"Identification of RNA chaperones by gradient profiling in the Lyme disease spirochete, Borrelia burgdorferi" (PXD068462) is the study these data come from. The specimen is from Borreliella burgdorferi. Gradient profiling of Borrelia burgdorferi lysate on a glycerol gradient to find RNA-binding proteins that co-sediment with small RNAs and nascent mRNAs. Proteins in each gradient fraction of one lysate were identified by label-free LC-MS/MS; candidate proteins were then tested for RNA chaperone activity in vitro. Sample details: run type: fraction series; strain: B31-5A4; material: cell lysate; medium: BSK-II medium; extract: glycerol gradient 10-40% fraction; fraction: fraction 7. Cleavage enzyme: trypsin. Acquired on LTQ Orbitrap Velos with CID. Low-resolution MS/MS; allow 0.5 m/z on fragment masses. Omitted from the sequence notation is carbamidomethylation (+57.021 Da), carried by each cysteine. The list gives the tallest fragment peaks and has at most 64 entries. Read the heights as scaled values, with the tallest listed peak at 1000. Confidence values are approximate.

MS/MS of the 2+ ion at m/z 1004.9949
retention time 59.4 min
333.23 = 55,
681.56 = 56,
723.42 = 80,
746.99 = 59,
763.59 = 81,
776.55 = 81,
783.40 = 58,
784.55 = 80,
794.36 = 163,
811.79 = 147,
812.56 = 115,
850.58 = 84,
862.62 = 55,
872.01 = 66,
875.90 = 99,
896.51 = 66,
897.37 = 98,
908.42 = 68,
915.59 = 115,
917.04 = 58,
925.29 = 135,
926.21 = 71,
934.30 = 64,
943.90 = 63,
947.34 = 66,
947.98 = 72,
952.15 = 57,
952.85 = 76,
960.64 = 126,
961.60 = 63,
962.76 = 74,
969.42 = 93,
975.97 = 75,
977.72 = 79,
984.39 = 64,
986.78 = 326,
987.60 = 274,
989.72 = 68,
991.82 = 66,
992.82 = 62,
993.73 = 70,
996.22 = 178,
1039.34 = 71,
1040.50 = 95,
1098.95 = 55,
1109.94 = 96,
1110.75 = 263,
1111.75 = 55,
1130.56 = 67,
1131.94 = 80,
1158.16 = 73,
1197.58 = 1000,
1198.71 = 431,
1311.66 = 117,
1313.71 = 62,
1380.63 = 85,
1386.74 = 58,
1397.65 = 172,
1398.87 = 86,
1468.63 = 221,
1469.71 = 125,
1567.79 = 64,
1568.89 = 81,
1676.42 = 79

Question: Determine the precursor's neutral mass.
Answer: Using (m/z − 1.00728) × 2, the mass is 2007.975 Da.

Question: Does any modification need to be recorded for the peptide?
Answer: Nope.

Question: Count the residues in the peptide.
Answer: 19 residues in total.

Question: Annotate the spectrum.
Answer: {"y3 +GEK": 333.23, "y8": 925.29, "y9 +N": 1039.34, "y10 +A": 1110.75, "y11 +S": 1197.58, "y13 +SI": 1397.65, "y14 +A": 1468.63, "y15 +V": 1567.79, "b13": 1313.71, "y8-NH3": 908.42, "y13-NH3": 1380.63, "b7-H2O": 681.56, "b8-H2O or y7-NH3": 794.36, "prec-H2O(2+)": 996.22, "y8 M+1": 926.21, "y10 M+1": 1111.75, "y14 M+1": 1469.71}

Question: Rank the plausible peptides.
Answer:
- EIAQVASISANNDSYIGEK, firm, 99%

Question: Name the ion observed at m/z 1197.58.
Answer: m/z 1197.58 is identified as y11, representing the last 11 residues (SANNDSYIGEK), charge 1+.

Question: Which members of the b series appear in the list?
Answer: b13.

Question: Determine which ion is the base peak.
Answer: The annotation at m/z 1197.58 is y11, which stands for the last 11 residues (SANNDSYIGEK), charge 1+.